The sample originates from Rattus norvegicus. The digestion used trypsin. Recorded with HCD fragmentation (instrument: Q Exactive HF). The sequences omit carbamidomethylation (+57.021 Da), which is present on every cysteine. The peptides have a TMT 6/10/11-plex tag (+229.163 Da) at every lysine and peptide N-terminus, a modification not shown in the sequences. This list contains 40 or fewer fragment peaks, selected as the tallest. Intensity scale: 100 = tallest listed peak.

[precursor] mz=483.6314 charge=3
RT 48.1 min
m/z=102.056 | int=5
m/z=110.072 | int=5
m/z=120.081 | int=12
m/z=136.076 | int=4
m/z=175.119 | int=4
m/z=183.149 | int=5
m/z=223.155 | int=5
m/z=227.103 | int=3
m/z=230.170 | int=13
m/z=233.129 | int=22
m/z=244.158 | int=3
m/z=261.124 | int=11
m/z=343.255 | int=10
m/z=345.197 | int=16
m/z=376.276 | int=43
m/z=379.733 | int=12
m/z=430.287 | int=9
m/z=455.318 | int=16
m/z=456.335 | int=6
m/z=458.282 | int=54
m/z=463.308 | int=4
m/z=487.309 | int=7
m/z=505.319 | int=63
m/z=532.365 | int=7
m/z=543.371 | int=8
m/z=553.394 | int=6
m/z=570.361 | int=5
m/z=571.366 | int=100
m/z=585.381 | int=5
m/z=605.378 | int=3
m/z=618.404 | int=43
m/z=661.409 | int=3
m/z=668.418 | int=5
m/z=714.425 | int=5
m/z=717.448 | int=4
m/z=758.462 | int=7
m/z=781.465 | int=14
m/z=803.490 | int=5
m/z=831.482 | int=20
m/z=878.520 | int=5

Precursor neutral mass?
Computed: 1447.872 Da. Method: (m/z − 1.00728) × 3.

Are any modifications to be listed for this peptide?
No, none to report.

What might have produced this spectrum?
{"DLIPYLEK": "very high, 99%"}

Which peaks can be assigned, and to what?
* 376.276 = y1
* 505.319 = y2
* 618.404 = y3
* 781.465 = y4
* 878.520 = y5
* 345.197 = b1
* 458.282 = b2
* 571.366 = b3
* 668.418 = b4
* 831.482 = b5
* 487.309 = y2-H2O
* 244.158 = y2-H2O²⁺
* 430.287 = a2
* 543.371 = a3
* 803.490 = a5
* 233.129 = int(PY-CO)
* 261.124 = int(PY)
* 102.056 = E immonium
* 136.076 = Y immonium
* 230.170 = tag ion

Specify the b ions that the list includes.
b1, b2, b3, b4 and b5.

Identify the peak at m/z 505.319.
The m/z 505.319 peak is y2, meaning the last 2 residues (EK), charge 1+.

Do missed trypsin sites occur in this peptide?
The peptide contains none.